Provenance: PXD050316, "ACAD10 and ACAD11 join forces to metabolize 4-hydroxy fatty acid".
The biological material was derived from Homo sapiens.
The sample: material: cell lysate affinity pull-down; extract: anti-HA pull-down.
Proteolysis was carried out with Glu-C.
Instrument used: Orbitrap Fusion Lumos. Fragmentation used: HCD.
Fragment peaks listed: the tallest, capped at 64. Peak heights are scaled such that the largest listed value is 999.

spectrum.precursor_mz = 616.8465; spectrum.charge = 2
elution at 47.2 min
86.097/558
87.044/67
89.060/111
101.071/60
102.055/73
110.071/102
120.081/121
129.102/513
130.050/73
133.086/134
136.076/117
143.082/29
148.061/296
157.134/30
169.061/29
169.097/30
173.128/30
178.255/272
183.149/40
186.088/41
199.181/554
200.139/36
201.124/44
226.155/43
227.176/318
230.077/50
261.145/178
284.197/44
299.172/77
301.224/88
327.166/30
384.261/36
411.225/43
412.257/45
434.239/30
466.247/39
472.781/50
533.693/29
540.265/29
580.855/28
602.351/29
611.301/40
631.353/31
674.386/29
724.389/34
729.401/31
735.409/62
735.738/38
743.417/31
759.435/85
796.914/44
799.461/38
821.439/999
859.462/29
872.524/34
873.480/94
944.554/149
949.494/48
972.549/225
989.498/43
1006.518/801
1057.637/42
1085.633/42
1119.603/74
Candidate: no peptide assigned